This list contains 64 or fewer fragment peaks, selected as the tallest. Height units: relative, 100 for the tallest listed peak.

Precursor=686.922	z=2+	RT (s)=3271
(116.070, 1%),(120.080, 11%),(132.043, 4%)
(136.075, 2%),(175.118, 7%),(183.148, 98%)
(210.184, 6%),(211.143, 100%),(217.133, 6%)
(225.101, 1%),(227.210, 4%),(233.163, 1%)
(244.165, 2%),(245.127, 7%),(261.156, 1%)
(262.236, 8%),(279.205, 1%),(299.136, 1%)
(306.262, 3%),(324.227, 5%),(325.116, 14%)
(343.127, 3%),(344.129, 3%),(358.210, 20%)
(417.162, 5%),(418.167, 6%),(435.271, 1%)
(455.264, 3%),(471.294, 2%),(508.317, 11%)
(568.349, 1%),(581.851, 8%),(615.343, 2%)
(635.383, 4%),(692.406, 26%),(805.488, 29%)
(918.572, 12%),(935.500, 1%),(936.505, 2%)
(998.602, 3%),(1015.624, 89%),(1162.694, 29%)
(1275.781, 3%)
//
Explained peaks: Imm-F at 120.08; y1 at 175.12; a2 at 183.15; b2 at 211.14; internal FP-CO at 217.13; internal IF-CO at 233.16; internal FP at 245.13; internal IF at 261.16; internal PII at 324.23; b3 at 358.21; y3 at 435.27; b4 at 455.26; internal IFPI at 471.29; y9²⁺ at 508.32; b5 at 568.35; y10²⁺ at 581.85; y5 at 635.38; y6 at 692.41; y7 at 805.49; y8 at 918.57; y9-NH3 at 998.60; y9 at 1015.62; y10 at 1162.69; y11 at 1275.78
Possible peptides:
  PIFPIIGSLFLR: firm, 99%
Modified residues: none
Molecular formula: C69H109N15O14
Calculated mass: 1371.8278 Da
Bond coverage: 9 of 11
Species: Homo sapiens
Precursor neutral mass: 1371.829 Da
Order not fixed by the main ion series: S8-L9, F10-L11

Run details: Sample from Homo sapiens. Recorded for this sample: material: urine; clinical group: healthy; extract: protein fraction (ultrafiltration retentate, digested); fraction: fraction 3-5; method: LC-MS/MS, Q Exactive. How were the ions fragmented? By HCD.